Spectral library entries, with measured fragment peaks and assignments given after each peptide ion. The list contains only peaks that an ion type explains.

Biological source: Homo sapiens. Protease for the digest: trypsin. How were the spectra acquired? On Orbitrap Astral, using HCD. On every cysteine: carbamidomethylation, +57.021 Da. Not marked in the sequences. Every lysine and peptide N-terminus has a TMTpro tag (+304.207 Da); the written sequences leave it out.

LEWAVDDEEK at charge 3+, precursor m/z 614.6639
159.091	335	imm. W
231.062	178	internal DD
245.076	165	internal DE
342.094	104	internal DDE-H2O
360.105	148	internal DDE
390.304	145	a(1)+
418.300	115	b(1)+
451.320	999	y(1)+
547.339	815	b(2)+
562.355	159	y(2)-H2O+
580.359	614	y(2)+
691.403	121	y(3)-H2O+
705.422	226	a(3)+
709.401	119	y(3)+
733.422	844	b(3)+
804.456	899	b(4)+
903.526	255	b(5)+
921.453	149	y(5)-H2O+
939.465	243	y(5)+
1018.550	107	b(6)+
1038.536	178	y(6)+
Certainty: 0.99

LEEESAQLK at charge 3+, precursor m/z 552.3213
159.076	97	internal SA
199.072	73	internal ES-H2O
200.103	66	internal AQ
217.083	33	internal ES
241.080	85	internal EE-H2O
259.092	63	internal EE
390.303	31	a(1)+
418.297	284	b(1)+
451.319	999	y(1)+
547.340	592	b(2)+
564.403	535	y(2)+
648.386	89	a(3)+
658.374	47	b(3)-H2O+
674.449	25	y(3)-H2O+
675.434	219	y(3)-NH3+
676.381	405	b(3)+
692.463	98	y(3)+
746.467	36	y(4)-NH3+
777.433	38	a(4)+
787.415	51	b(4)-H2O+
805.425	267	b(4)+
864.464	73	a(5)+
874.446	313	b(5)-H2O+
892.459	260	b(5)+
935.505	46	a(6)+
945.480	50	b(6)-H2O+
963.492	131	b(6)+
Certainty: 0.99